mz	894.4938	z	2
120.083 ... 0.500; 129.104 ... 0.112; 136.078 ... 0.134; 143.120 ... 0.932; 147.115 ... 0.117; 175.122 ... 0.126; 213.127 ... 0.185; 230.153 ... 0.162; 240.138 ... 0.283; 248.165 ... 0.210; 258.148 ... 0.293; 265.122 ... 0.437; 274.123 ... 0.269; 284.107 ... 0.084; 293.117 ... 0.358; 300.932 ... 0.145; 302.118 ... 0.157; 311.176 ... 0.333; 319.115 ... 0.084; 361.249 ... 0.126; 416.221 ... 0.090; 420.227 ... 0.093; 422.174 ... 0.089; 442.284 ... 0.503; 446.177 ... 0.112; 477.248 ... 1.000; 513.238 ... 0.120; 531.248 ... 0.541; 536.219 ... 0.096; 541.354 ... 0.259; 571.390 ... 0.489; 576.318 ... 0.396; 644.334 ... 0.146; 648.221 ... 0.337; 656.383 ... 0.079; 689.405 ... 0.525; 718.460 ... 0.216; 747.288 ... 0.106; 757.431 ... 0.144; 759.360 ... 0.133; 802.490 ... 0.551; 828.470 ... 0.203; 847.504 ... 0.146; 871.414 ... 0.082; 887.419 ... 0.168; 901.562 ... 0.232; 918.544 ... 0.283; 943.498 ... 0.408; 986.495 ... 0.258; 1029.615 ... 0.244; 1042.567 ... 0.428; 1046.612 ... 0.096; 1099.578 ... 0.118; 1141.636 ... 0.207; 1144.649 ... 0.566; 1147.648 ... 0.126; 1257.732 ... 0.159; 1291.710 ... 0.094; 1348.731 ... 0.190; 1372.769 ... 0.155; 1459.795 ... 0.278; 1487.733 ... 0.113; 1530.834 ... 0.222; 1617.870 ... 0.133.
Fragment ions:
y5 477.25
a1 143.12
y11 1144.65
y8 802.49
b5 531.25
y7 689.41
y6 576.32
b3-H2O 311.18
b2 258.15
b2-H2O 240.14
y14 1459.80
b9 986.50
y10 1029.62
y9 901.56
y15 1530.83
b8 887.42
a2 230.15
y12 1257.73
y13 1372.77
b6 644.33
y16 1617.87
b7 759.36
y1 175.12
b5-H2O 513.24
b10 1099.58
y4 420.23
b4 416.22
Peptide matches:
* (+57.02)-LSASDIDQVILVGGSTR [0.80]

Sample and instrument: Sample conditions: material: bacterial cells; medium: meat simulation medium; time: exponential growth phase. Protein cleavage by trypsin. Run on Q Exactive HF-X, fragmented with HCD.